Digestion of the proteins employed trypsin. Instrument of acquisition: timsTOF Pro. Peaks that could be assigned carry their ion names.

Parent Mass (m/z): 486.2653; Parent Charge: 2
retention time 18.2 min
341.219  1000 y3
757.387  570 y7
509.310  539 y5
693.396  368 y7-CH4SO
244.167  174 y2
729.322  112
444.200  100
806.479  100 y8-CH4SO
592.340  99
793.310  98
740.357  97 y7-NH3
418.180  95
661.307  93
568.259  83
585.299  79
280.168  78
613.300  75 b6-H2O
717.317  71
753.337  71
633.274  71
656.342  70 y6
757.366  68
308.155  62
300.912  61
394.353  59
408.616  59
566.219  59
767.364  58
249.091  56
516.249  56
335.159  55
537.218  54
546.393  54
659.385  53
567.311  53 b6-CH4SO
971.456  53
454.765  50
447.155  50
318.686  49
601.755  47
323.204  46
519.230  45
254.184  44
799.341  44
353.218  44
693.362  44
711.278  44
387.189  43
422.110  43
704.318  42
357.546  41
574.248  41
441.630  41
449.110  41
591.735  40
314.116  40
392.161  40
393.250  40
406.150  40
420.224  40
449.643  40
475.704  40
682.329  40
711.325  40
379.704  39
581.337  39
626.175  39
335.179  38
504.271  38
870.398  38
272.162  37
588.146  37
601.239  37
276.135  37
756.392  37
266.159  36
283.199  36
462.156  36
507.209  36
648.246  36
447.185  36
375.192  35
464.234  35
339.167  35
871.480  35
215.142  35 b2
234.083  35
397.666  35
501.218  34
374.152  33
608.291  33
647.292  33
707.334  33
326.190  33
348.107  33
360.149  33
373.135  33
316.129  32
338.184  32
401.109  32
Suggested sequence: TITM(+15.99)PAPPK
Est. probability: 99%
Elemental formula: C43H74N10O13S
Intensity explained: 42%
Backbone bonds with an ion: 5 of 8
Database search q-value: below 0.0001
Measured neutral mass: 970.516 Da
Residues the ladder does not order: T1-I2, P5-A6, P8-K9